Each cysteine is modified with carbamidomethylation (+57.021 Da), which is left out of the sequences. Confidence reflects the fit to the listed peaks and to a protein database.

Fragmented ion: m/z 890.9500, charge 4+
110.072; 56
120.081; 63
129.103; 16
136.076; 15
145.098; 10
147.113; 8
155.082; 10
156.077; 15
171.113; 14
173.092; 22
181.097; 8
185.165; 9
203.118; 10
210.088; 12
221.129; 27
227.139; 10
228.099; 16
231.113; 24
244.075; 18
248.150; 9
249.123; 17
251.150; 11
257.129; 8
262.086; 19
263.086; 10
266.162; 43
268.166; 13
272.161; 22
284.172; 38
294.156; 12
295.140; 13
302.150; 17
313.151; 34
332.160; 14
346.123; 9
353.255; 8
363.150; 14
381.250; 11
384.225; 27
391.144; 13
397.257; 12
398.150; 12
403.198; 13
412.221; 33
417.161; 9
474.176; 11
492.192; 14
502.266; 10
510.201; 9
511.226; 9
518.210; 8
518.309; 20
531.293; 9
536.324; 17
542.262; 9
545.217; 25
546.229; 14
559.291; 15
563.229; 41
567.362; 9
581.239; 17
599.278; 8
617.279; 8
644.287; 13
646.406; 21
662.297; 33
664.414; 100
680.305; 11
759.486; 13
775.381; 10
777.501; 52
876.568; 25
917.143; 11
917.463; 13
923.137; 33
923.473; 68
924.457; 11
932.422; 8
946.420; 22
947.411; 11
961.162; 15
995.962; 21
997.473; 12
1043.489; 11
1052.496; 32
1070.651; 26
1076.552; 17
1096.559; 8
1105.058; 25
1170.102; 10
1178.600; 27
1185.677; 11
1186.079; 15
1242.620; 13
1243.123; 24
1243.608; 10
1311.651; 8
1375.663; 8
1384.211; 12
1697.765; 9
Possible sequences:
1. CTFTAVIPTNVFGPHDNFNIEDGHVLPGLIHK with an M+1 precursor (confidence 70%)
2. CTFTAVIPTN[Deamidated]VFGPHDNFNIEDGHVLPGLIHK (confidence 20%)
The extra dalton could be deamidation or an isotope peak.
From protein: GDP-L-fucose synthase (GFUS, Q13630)
Location: 163-194
Observed mass: 3559.771 Da (M+1 peak)
Peak identities (top candidate): imm. H = 110.072, imm. F = 120.081, y1-H2O+ = 129.103, y1+ = 147.113, b2-H2O+ = 244.075, b2+ = 262.086, y2-H2O+ = 266.162, internal LPG = 268.166, internal TAV = 272.161, y2+ = 284.172, internal GHV = 294.156, internal PTN-H2O = 295.140, internal FGP = 302.150, internal PTN = 313.151, internal AVIP = 381.250, b3-H2O+ = 391.144, y3+ = 397.257, internal PTNV = 412.221, b4-H2O+ = 492.192, b4+ = 510.201, internal PGLIH = 518.309, internal PTNVF = 559.291, b5-H2O+ = 563.229, y5+ = 567.362, b5+ = 581.239, b6-H2O+ = 662.297, y6+ = 664.414, b6+ = 680.305, b7-H2O+ = 775.381, y7+ = 777.501, y8+ = 876.568, y25+++ = 923.137, y25+++ iso1 = 923.473, y10+ = 1070.651, y19++ = 1076.552, y20-NH3++ = 1096.559, y20++ = 1105.058, y21++ = 1178.600, y11+ = 1185.677, y25++ = 1384.211

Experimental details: Species of origin: Homo sapiens. Peptide fragmentation: HCD.